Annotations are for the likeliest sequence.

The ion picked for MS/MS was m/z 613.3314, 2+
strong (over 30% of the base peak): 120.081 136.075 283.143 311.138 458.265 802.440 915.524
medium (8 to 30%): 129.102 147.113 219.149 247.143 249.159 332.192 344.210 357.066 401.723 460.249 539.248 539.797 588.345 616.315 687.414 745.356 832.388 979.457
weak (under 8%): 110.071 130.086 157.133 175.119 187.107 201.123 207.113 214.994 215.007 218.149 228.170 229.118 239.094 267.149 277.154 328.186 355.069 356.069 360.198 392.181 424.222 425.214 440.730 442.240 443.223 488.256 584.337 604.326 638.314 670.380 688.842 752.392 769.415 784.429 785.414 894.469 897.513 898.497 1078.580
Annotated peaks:
ion	m/z
F immonium	120.081
y1-H2O	129.102
y1-NH3	130.086
Y immonium	136.075
y1	147.113
y2-NH3	201.123
y2	218.149
int. VK	228.170
int. LD	229.118
int. YL-CO	249.159
int. YL	277.154
a2	283.143
b2	311.138
int. LDV	328.186
y3	332.192
y6++	344.210
int. YLD	392.181
y7++	401.723
b3	424.222
y4-H2O	442.240
y4-NH3	443.223
y8++	458.265
y4	460.249
b4	539.248
y9++	539.797
y5	588.345
precursor-H2O++	604.326
b5	638.314
y6-NH3	670.380
y6	687.414
y7-H2O	784.429
y7-NH3	785.414
y7	802.440
b7	894.469
y8-H2O	897.513
y8-NH3	898.497
y8	915.524
y9	1078.580
Best candidate: FYLDVKQNAK [secure]
Mods: none; Error: -1.7 ppm; Share of listed intensity explained: 79%; Precursor neutral mass: 1224.648 Da
Probably mixed in: VFFSEGAQANR, charge 2, m/z 613.30; its peaks: y1 175.119, b2 247.143, y3 360.198, y4 488.256, y6 616.315, y7 745.356, y8 832.388, y9 979.457

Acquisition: The material is from Mus musculus. The sample was digested using trypsin. The instrument in this experiment was Q Exactive HF.